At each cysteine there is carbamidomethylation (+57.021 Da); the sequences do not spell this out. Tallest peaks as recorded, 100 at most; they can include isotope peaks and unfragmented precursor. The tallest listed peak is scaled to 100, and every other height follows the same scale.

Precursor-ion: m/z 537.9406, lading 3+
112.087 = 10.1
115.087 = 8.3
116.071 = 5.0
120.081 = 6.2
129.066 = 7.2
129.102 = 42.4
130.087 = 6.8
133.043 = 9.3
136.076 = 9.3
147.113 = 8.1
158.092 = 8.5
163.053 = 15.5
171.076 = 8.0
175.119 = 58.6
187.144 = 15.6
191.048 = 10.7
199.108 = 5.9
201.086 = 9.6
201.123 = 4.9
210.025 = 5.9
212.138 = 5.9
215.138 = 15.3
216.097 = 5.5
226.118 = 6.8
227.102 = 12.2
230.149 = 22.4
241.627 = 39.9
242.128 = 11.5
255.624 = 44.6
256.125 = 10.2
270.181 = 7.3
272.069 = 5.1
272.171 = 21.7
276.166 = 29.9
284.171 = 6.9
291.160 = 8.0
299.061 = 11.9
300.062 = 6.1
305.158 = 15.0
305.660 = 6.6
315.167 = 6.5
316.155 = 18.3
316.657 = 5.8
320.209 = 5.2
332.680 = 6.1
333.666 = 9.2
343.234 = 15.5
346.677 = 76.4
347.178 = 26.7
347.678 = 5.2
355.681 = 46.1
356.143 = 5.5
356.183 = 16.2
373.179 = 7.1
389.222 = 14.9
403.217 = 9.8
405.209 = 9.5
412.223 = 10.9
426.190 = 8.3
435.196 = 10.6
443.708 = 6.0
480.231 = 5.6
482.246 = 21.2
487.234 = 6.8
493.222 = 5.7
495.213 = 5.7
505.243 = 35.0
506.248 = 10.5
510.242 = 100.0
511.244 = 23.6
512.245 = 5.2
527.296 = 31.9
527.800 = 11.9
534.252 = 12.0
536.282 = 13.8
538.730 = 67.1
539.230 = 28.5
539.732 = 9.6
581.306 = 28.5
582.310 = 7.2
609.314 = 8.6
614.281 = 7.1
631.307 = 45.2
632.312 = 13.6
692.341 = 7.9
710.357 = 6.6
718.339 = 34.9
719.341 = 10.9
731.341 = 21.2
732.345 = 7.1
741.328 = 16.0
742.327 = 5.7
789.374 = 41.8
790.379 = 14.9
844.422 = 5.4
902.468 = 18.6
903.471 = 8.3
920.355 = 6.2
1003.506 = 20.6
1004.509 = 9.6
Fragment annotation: 112.087 = immonium R-NH3, 158.092 = y1-NH3, 175.119 = y1, 187.144 = int(TL-CO), 199.108 = int(PE-CO), 201.123 = int(VT), 215.138 = int(TL), 227.102 = int(PE), 255.624 = b4(2+), 256.125 = b4(2+)+i, 276.166 = y2, 305.158 = b5(2+), 305.660 = b5(2+)+i, 316.155 = y5(2+), 316.657 = y5(2+)+i, 346.677 = b6-H2O(2+), 347.178 = b6-H2O(2+)+i, 347.678 = b6-H2O(2+)+2i, 355.681 = b6(2+), 356.143 = int(PEE), 356.183 = b6(2+)+i, 373.179 = b3, 403.217 = b7-H2O(2+), 405.209 = y3, 412.223 = b7(2+), 482.246 = a4, 510.242 = b4, 511.244 = b4+i, 512.245 = b4+2i, 534.252 = y4, 609.314 = b5, 614.281 = y5-NH3, 631.307 = y5, 632.312 = y5+i, 692.341 = b6-H2O, 710.357 = b6, 718.339 = y6, 719.341 = y6+i, 789.374 = y7, 790.379 = y7+i, 1003.506 = y9, 1004.509 = y9+i
Peptide call: RESHVTLASPEETR (99%)
Mods: none
Monoisotopic mass: 1610.8012 Da
Bond coverage: 11 of 13
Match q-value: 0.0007
Protein: Vasorin (VASN, Q6EMK4)
Position in protein: 314-327
Species: Homo sapiens

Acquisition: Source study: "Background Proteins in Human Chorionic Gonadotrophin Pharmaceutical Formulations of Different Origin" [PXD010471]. The sample material stems from Homo sapiens. Proteolysis: trypsin. The instrument in this experiment was Q Exactive; ions were fragmented by HCD.